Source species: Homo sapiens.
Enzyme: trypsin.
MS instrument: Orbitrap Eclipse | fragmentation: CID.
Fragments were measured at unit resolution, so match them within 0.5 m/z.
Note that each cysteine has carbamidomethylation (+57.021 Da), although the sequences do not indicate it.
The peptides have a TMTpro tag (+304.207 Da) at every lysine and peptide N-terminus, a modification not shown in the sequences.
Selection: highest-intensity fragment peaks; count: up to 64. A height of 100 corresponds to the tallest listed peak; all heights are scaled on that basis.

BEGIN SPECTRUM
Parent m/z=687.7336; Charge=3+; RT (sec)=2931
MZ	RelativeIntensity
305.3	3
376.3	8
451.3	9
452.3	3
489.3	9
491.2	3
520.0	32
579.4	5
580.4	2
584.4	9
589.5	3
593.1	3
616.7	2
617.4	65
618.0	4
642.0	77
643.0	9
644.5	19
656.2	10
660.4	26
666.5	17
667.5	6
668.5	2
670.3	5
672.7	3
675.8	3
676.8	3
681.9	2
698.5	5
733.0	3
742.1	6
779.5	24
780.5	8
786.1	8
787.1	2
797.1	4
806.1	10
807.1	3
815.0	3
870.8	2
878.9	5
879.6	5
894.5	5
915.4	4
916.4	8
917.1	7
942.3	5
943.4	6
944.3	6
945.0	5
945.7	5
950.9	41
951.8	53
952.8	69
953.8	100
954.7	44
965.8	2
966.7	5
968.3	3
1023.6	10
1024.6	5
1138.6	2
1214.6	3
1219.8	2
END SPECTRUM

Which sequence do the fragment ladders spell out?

Precursor: m/z 687.7336; charge: 3+; neutral mass: 2060.179 Da.

y series, reading in from the C-terminus, initial value water plus a proton (19.018):
y1 451.3: +432.3 = K(+304.21)
y2 579.4: +128.1 = Q
y3 666.5: +87.1 = S
y4 779.5: +113.0 = L/I
y5 894.5: +115.0 = D
y6 1023.6: +129.1 = E
y7 1138.6: +115.0 = D
MH+ minus the last y ion: 922.6 = a gap that fits K(+304.21) + W, after taking off the terminal +304.21 (order open)

These singly charged ions give only part of the sequence: {922.6}DEDLSQK. Each L may be isoleucine.

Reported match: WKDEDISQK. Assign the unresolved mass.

922.6: (tmtpro)-WK(tmtpro), 922.589 by calculation
Peptide mass: 2060.172 Da (calculated).

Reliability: very strong
Ions assigned:
y1: 451.3
y2: 579.4
y3: 666.5
y4: 779.5
y5: 894.5
y6: 1023.6
y7: 1138.6
y8^2: 786.1
b1: 491.2
b3^2: 520.0
b4^2: 584.4
b5^2: 642.0
b6^2: 698.5
b7^2: 742.1
b8^2: 806.1
y1 iso1: 452.3
y2 iso1: 580.4
y3 iso1: 667.5
y4 iso1: 780.5
y6 iso1: 1024.6